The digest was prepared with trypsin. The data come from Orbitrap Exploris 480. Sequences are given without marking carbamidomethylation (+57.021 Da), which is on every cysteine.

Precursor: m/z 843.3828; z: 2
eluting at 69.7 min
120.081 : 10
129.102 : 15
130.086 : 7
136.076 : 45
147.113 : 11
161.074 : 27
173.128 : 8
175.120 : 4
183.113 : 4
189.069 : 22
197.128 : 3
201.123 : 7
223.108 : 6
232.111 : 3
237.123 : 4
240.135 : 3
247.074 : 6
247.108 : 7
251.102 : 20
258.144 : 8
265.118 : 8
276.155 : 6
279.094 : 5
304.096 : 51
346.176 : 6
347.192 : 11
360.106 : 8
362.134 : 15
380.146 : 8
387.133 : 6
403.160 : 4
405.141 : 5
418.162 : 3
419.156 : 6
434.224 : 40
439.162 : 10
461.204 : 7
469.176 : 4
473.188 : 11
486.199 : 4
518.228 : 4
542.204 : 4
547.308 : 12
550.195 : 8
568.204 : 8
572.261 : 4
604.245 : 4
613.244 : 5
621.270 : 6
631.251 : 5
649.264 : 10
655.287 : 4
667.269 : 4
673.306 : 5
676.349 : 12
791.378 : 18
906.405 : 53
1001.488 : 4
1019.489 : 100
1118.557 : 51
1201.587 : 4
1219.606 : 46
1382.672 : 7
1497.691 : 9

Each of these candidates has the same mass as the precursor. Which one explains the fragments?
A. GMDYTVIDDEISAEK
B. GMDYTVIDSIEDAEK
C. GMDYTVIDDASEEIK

(A)

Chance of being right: 99%
Assignments: 129.10 y1-H2O+ | 130.09 y1-NH3+ | 136.08 Y immonium | 147.11 y1+ | 161.07 a2+ | 173.13 internal TV-CO | 183.11 internal TV-H2O | 189.07 b2+ | 201.12 internal TV | 237.12 internal YT-CO | 247.07 internal MD | 247.11 internal YT-H2O | 258.14 y2-H2O+ | 265.12 internal YT | 276.16 y2+ | 304.10 b3+ | 347.19 y3+ | 360.11 internal DDE | 362.13 internal DYT-H2O | 380.15 internal DYT | 434.22 y4+ | 473.19 internal IDDE | 547.31 y5+ | 550.20 b5-H2O+ | 568.20 b5+ | 649.26 b6-H2O+ | 667.27 b6+ | 676.35 y6+ | 791.38 y7+ | 906.41 y8+ | 1019.49 y9+ | 1118.56 y10+ | 1201.59 y11-H2O+ | 1219.61 y11+ | 1382.67 y12+ | 1497.69 y13+